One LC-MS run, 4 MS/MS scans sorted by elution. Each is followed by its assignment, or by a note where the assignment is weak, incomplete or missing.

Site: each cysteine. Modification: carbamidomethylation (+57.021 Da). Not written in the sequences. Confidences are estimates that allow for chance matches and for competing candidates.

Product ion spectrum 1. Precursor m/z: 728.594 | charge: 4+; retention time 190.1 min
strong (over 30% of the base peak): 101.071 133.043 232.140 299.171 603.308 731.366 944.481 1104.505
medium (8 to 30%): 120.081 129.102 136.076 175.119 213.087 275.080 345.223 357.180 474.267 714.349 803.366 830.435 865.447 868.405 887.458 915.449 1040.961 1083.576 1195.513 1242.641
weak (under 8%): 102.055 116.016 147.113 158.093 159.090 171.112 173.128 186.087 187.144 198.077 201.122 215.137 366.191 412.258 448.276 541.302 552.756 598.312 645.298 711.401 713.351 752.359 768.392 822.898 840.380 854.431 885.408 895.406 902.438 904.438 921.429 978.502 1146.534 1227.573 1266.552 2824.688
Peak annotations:
| m/z | ion |
|---|---|
| 175.119 | y(1) |
| 232.140 | y(2) |
| 345.223 | y(3) |
| 474.267 | y(4) |
| 603.308 | y(5) |
| 731.366 | y(6) |
| 366.191 | y(6)(2+) |
| 830.435 | y(7) |
| 887.458 | y(8) |
| 944.481 | y(9) |
| 1104.505 | y(10) |
| 552.756 | y(10)(2+) |
| 171.112 | b(2) |
| 299.171 | b(3) |
| 412.258 | b(4) |
| 541.302 | b(5) |
| 598.312 | b(6) |
| 711.401 | b(7) |
| 868.405 | b(17)(2+) |
| 1040.961 | b(21)(2+) |
| 158.093 | y(1)-NH3 |
| 713.351 | y(6)-H2O |
| 357.180 | y(6)-H2O(2+) |
| 895.406 | b(18)-NH3(2+) |
| 186.087 | internal-GQ |
| 275.080 | internal-GCG |
| 101.071 | imm Q |
| 102.055 | imm E |
| 133.043 | imm C(cam) |
| 714.349 | y(6)-H2O+i |
Peptide call: LGQLEGLLQAHGDEGCGACGGVQEELGR as its M+1 isotope
Assignment confidence: 90%
PTMs: only the fixed ones
Calculated mass: 2909.3396 Da
Cleavages seen: 17 of 27
Organism: Homo sapiens

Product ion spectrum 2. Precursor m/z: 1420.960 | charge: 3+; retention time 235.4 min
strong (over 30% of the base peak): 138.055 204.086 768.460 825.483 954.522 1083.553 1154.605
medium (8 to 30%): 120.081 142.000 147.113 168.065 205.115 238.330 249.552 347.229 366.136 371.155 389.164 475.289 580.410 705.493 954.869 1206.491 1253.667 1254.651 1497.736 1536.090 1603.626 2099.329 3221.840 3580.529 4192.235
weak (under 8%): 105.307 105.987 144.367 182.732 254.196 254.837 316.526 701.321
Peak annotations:
| m/z | ion |
|---|---|
| 147.113 | y(1) |
| 347.229 | y(3) |
| 475.289 | y(4) |
| 768.460 | y(7) |
| 825.483 | y(8) |
| 954.522 | y(9) |
| 1083.553 | y(10) |
| 1154.605 | y(11) |
| 1253.667 | y(12) |
| 389.164 | b(4) |
| 1206.491 | b(12) |
| 371.155 | b(4)-H2O |
| 1603.626 | b(16)-H2O |
| 120.081 | imm F |
Peptide call: DSSVLDGTDSQTGNDEEAFDFFEEQDQVAEEGPPVQSLK as its M+1 isotope
Assignment confidence: 85%
Not ruled out: other (15%)
PTMs: none
Calculated mass: 4258.8462 Da
Cleavages seen: 11 of 38
Organism: Homo sapiens

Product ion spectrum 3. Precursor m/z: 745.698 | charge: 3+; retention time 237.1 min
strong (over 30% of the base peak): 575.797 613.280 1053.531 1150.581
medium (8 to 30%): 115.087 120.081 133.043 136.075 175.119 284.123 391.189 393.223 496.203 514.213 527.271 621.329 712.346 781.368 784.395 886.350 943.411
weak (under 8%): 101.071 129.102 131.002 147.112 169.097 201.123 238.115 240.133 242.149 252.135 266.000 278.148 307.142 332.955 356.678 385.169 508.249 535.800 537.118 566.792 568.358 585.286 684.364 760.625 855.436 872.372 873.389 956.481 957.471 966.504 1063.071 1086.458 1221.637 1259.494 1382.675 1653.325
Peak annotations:
| m/z | ion |
|---|---|
| 175.119 | y(1) |
| 393.223 | y(3) |
| 508.249 | y(4) |
| 621.329 | y(5) |
| 784.395 | y(6) |
| 855.436 | y(7) |
| 956.481 | y(8) |
| 1053.531 | y(9) |
| 527.271 | y(9)(2+) |
| 1150.581 | y(10) |
| 575.797 | y(10)(2+) |
| 1221.637 | y(11) |
| 240.133 | b(2) |
| 566.792 | y(10)-H2O(2+) |
| 115.087 | a(1) |
| 169.097 | internal-PA |
| 284.123 | internal-PAD |
| 385.169 | internal-PADT |
| 514.213 | internal-PADTE |
| 613.280 | internal-PADTEV |
| 120.081 | imm F |
| 133.043 | imm C(cam) |
| 136.075 | imm Y |
Peptide call: (+43.01)-VPADTEVVCAPPTAYIDFAR
Assignment confidence: 99%
PTMs: carbamylation on the N-terminus
Calculated mass: 2234.0678 Da
Cleavages seen: 11 of 19
Organism: Homo sapiens

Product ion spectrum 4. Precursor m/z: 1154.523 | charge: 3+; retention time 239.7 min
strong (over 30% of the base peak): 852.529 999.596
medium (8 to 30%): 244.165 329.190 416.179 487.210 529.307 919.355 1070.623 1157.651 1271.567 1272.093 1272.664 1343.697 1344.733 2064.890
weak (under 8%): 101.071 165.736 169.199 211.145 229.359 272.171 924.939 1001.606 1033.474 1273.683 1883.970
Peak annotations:
| m/z | ion |
|---|---|
| 272.171 | y(2) |
| 329.190 | y(3) |
| 529.307 | y(5) |
| 852.529 | y(8) |
| 999.596 | y(9) |
| 1070.623 | y(10) |
| 1157.651 | y(11) |
| 1272.664 | y(12) |
| 1272.093 | y(24)(2+) |
| 416.179 | b(4) |
| 487.210 | b(5) |
| 919.355 | b(9) |
| 211.145 | internal-PL |
| 101.071 | imm Q |
Peptide call: ASQEASTEDPSGEQAQ(+0.98)EEDQADSAFPLLSLGPR
Assignment confidence: 30%
Not ruled out: ASQEASTEDPSGEQ(+0.98)AQEEDQADSAFPLLSLGPR (30%); ASQEASTEDPSGEQAQEEDQ(+0.98)ADSAFPLLSLGPR (30%)
The fragments leave the site open.
Organism: Homo sapiens

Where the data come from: The sample comes from Homo sapiens. Experimental condition: fraction: 07. The peptides come from proteins digested with trypsin. Ion dissociation was performed by HCD.